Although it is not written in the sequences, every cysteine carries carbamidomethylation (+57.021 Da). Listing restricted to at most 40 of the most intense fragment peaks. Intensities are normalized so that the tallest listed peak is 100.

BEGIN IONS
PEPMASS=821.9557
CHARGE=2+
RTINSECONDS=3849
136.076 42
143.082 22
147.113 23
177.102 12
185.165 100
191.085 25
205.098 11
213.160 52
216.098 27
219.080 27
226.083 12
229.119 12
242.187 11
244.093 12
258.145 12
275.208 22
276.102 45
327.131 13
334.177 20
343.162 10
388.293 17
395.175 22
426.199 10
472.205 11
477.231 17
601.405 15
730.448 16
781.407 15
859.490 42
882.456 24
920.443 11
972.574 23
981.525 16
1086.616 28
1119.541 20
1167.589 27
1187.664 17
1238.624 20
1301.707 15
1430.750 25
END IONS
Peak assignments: 185.165 a2 | 213.160 b2 | 859.490 y7 | 1086.616 y9 | 216.098 internal-NT | 1430.750 y12 | 972.574 y8 | 147.113 y1 | 275.208 y2 | 388.293 y3 | 1187.664 y10 | 730.448 y6 | 1301.707 y11 | 601.405 y5 | 226.083 internal-EN-H2O | 229.119 internal-VE | 244.093 internal-EN | 242.187 internal-LK | 472.205 internal-EENV | 343.162 internal-VEN
Proposed sequence: IVENTNIEENVLKK
Certainty: 99%
Other possibilities: none found
Mods: none | Calculated mass: 1641.8938 Da | Mass error: +1.9 ppm | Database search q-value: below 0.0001 | Protein match: peptidylprolyl isomerase (HMPREF0397_1431, D5RDZ6) | Residues: 48-61 | Organism: Fusobacterium nucleatum | Order not fixed by the main ion series: I1-V2, N10-V11

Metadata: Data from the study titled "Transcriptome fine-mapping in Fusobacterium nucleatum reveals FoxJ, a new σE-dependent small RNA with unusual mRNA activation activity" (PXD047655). Taxon: Fusobacterium nucleatum subsp. nucleatum ATCC 23726. Sample details: strain: ATCC 23726; material: cells; genome: NZ_CP028109.1. Peptides were generated by digestion with trypsin. Peptides were fragmented with HCD and the spectra were recorded on Orbitrap Fusion.